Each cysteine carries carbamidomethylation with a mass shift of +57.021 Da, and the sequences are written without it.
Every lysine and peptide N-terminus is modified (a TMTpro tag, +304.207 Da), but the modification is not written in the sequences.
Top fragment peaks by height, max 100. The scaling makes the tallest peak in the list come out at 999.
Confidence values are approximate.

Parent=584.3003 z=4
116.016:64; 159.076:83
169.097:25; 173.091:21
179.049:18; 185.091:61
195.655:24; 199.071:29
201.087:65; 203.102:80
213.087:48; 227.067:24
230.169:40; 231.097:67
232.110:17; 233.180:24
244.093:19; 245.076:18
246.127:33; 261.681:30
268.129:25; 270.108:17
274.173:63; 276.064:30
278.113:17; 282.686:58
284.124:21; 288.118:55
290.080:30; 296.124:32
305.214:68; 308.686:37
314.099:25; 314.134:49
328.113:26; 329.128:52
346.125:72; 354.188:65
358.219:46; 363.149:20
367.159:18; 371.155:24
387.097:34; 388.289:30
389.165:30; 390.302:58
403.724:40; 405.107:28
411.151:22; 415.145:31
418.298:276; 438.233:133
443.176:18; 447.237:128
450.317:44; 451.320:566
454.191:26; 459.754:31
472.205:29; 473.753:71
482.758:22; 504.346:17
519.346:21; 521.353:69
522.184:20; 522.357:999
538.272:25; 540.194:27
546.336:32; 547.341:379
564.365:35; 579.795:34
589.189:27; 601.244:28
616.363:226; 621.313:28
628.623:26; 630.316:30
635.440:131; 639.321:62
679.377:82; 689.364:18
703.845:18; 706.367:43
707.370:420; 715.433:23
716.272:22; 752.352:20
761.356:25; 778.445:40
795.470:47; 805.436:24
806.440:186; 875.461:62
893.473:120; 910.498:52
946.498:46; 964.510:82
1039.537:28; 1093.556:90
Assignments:
451.32,y1
522.36,y2
261.68,y2++
635.44,y3
795.47,y4
910.50,y5
1039.54,y6
418.30,b1
547.34,b2
707.37,b3
806.44,b4
893.47,b5
964.51,b6
1093.56,b7
504.35,y2-H2O
778.45,y4-NH3
447.24,y5-NH3++
689.36,b3-H2O
875.46,b5-H2O
946.50,b6-H2O
390.30,a1
519.35,a2
679.38,a3
579.80,precursor-H2O++++
159.08,int(SA)
173.09,int(AE-CO)
185.09,int(TT-H2O)
201.09,int(AE)
203.10,int(TT)
213.09,int(ET-H2O)
227.07,int(ED-H2O)
231.10,int(ET)
245.08,int(ED)
270.11,int(SAE-H2O)
276.06,int(DC)
288.12,int(SAE)
290.08,int(EC)
328.11,int(TED-H2O)
346.13,int(TED)
387.10,int(EDC-H2O)
389.17,int(SAET)
405.11,int(EDC)
305.21,whole tag
Best hit: IECVSAETTEDCIAK (confidence 0.99)
PTMs: only the fixed ones
Elemental formula: C85[13C]14H166N20[15N]4O35S2
Calculated monoisotopic mass: 2333.1740 Da
Explained intensity: 69%
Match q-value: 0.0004
Organism: Homo sapiens
Order not shown by the fragments: none

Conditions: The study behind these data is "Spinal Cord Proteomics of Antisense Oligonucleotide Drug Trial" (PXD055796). Sample from Homo sapiens. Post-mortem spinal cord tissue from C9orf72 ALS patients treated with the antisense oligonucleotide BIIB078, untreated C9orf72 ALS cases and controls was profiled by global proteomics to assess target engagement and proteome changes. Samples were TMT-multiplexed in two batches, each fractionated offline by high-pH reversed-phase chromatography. The proteins underwent trypsin digestion. The instrument was Orbitrap Astral, and the fragmentation method was HCD.